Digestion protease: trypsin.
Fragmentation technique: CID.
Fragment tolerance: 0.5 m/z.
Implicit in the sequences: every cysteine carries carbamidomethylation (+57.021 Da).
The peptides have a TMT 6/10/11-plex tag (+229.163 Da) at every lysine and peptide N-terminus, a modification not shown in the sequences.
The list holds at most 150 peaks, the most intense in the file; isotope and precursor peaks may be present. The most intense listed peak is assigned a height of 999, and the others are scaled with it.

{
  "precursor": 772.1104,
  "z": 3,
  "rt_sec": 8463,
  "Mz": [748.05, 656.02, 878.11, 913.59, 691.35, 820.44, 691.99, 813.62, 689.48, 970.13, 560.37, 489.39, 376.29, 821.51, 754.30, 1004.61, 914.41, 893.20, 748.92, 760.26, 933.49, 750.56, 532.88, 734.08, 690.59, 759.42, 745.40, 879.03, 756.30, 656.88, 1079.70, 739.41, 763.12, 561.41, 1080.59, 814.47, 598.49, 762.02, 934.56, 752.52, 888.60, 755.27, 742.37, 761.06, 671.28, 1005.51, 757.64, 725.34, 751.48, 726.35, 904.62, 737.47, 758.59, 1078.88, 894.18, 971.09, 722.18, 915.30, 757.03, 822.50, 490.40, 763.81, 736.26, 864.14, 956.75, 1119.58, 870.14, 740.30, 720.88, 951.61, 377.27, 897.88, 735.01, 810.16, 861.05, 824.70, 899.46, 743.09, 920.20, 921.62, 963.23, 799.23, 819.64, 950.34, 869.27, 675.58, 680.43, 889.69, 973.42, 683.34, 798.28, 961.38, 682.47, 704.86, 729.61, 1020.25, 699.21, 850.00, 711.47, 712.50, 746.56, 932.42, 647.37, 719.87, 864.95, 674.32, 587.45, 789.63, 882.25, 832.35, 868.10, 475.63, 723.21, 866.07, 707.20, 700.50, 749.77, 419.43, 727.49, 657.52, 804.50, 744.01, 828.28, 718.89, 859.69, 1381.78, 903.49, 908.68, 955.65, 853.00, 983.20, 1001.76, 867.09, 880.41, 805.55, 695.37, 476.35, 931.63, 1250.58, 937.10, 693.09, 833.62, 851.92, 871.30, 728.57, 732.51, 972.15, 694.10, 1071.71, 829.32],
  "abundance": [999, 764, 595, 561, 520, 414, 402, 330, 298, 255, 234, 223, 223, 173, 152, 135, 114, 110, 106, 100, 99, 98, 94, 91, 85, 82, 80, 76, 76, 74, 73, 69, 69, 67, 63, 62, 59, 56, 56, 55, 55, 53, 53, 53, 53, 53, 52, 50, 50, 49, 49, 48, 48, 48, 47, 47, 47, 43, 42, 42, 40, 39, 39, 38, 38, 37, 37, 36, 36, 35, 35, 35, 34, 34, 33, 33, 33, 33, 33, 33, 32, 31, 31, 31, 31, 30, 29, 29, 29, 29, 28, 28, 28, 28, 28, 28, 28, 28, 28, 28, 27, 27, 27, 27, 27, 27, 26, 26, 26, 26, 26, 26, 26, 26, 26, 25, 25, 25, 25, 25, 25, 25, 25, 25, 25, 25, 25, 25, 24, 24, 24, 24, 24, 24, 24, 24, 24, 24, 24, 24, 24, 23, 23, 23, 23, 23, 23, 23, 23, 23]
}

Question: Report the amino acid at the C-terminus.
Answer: Lysine (K).

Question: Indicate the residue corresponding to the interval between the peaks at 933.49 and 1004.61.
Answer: A gap of 71.12 fits alanine (A), residue mass 71.04.

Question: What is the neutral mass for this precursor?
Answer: 2313.309 Da, from (m/z − 1.00728) × 3.

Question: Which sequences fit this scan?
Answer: {"KSYLNMDAIMEAIK": 0.99}

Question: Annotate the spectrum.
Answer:
m/z 376.29: y1 +K
m/z 489.39: y2 +I
m/z 560.37: y3 +A
m/z 689.48: y4 +E
m/z 820.44: y5 +M
m/z 933.49: y6 +I
m/z 1004.61: y7 +A
m/z 1119.58: y8 +D
m/z 587.45: b1 +K
m/z 532.88: b5^2+
m/z 656.02: b7^2+ +MD
m/z 1381.78: b8 +A
m/z 691.35: b8^2+
m/z 748.05: b9^2+ +I
m/z 813.62: b10^2+ +M
m/z 878.11: b11^2+ +E
m/z 913.59: b12^2+ +A
m/z 970.13: b13^2+ +I
m/z 377.27: y1 13C
m/z 490.40: y2 13C
m/z 561.41: y3 13C
m/z 690.59: y4 13C
m/z 821.51: y5 13C
m/z 934.56: y6 13C
m/z 1005.51: y7 13C

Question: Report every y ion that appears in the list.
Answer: y1, y2, y3, y4, y5, y6, y7 and y8.

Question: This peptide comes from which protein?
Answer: Propionyl-CoA carboxylase alpha chain, mitochondrial (PCCA, P05165), residues 119 to 132.

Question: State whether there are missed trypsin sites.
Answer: Count: 1. Location: after K1.